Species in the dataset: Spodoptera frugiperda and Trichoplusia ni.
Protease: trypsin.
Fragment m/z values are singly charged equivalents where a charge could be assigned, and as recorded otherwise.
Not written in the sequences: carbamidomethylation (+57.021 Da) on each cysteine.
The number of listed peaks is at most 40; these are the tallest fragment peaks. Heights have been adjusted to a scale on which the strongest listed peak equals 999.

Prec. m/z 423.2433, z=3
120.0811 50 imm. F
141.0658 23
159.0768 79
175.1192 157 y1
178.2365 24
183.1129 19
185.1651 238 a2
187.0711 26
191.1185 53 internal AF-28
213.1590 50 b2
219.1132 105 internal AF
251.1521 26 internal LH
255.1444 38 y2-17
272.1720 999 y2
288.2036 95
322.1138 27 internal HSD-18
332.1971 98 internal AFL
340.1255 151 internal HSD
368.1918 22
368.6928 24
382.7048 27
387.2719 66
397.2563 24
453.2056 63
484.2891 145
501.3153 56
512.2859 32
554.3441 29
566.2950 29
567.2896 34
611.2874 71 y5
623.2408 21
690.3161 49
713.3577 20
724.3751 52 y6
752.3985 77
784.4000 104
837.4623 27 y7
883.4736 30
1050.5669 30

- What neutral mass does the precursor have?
  1266.708 Da [(m/z − 1.00728) × 3].

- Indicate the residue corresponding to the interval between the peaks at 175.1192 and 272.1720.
  The two peaks differ by 97.0528; this matches proline (P), residue mass 97.0528.

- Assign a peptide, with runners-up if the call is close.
  - LVAFLLHSDPR (99%)

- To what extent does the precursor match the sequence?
  m/z (calc) = 423.2434; error = -0.3 ppm.

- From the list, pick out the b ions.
  b2.